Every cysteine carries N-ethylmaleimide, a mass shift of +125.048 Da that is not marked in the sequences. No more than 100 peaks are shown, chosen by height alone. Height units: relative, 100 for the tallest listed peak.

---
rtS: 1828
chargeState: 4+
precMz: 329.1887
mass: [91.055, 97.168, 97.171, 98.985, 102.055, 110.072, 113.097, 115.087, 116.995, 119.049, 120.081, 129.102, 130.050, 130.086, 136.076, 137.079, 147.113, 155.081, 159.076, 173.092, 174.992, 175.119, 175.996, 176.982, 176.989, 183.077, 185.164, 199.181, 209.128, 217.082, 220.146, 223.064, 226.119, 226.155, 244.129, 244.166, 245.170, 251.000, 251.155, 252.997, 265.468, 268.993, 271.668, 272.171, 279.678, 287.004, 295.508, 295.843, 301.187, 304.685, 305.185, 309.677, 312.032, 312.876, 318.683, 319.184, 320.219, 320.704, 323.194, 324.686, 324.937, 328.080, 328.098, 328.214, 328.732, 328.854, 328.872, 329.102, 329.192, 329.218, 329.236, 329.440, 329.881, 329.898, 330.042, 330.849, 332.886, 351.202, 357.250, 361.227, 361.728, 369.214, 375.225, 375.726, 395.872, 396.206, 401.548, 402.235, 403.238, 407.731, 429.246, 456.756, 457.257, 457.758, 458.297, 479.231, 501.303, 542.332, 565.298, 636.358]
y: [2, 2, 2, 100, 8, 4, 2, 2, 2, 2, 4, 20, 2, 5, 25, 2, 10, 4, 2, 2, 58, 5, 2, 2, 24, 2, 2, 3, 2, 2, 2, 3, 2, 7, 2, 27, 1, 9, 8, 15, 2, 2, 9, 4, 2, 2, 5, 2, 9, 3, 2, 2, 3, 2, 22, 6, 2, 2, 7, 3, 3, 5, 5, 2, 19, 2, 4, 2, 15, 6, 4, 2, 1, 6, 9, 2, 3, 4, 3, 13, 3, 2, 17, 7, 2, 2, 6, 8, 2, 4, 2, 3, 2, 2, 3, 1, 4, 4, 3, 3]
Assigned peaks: 147.11 -> y1 +K, 244.17 -> y2 +P, 301.19 -> y3 +G, 402.24 -> y4 +T, 565.30 -> y5 +Y, 636.36 -> b5, 318.68 -> b5++, 375.23 -> b6++ +I, 456.76 -> b7++ +Y, 129.10 -> y1-H2O, 130.09 -> y1-NH3, 226.16 -> y2-H2O, 309.68 -> b5-H2O++, 324.69 -> precursor-H2O++++, 110.07 -> immonium H, 136.08 -> immonium Y, 137.08 -> immonium Y 13C, 245.17 -> y2 13C, 319.18 -> b5++ 13C, 324.94 -> precursor-H2O++++ 13C, 375.73 -> b6++ 13C, 403.24 -> y4 13C, 457.26 -> b7++ 13C, 457.76 -> b7++ 13C2
Interpretation: RKVDHIYTGPK
Estimated confidence: 0.99
Could also be: n/a
Modified residues: none; Formula: C59H96N18O16; Precursor mass error: +0.4 ppm; Matched intensity: 29%; Cleavages seen: 6 of 10; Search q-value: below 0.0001; Precursor neutral mass: 1312.726 Da; Stretches of unproven order: R1-H5

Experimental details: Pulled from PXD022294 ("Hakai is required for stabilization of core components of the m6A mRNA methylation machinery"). organism=Drosophila melanogaster. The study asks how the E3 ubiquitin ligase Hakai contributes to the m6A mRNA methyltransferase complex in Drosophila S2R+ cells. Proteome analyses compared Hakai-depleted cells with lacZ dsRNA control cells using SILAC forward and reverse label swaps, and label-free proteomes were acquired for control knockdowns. Sample details: strain: S2R+; material: cells; genotype: control knockdown (lacZ dsRNA). Proteins were proteolysed with trypsin. Acquired on Q Exactive Plus with HCD.